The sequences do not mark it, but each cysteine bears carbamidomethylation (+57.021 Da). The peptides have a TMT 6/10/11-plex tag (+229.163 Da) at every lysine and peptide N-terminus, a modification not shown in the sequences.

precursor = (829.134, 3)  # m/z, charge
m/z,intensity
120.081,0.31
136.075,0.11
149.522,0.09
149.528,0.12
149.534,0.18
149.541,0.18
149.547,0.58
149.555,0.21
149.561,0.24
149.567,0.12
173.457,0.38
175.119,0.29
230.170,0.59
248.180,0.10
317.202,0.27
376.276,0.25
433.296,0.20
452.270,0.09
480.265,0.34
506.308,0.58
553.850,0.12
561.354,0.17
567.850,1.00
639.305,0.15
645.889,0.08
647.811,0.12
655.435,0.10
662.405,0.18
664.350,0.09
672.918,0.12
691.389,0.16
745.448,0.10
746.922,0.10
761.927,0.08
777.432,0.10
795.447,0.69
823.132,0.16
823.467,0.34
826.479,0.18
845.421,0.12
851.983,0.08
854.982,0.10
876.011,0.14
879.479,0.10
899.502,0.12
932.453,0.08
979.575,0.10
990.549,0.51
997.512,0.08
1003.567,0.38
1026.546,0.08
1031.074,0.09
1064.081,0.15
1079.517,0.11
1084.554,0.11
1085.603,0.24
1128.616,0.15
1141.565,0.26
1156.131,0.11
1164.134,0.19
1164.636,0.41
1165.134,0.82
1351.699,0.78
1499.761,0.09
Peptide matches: {"SYPSLKPLGSYVNDFLAR": 0.99}
Modifications: only the fixed ones; Bond coverage: 12 of 17; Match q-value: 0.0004; Protein: Dynein axonemal heavy chain 7 (DNAH7, Q8WXX0); Protein positions: 3840-3857; Species: Homo sapiens; Measured neutral mass: 2484.380 Da
Ion assignments: 120.081 -> imm F, 136.075 -> imm Y, 175.119 -> y1, 230.170 -> whole tag, 317.202 -> b1, 452.270 -> a2, 480.265 -> b2, 506.308 -> y4, 567.850 -> b6^2, 655.435 -> int PSLK, 664.350 -> b4, 672.918 -> b8^2, 777.432 -> b5, 823.132 -> p-H2O^3, 823.467 -> p-H2O^3 iso1, 826.479 -> b11^2, 854.982 -> y13^2, 876.011 -> b12^2, 990.549 -> b14^2, 997.512 -> y8, 1003.567 -> y16^2, 1064.081 -> b15^2, 1141.565 -> y10, 1156.131 -> b17^2, 1351.699 -> y12

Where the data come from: The sample originates from Homo sapiens. Conditions of this sample: material: sperm from semen; clinical group: normal. Cleavage enzyme: trypsin. The instrument in this experiment was Orbitrap Fusion; ions were fragmented by HCD.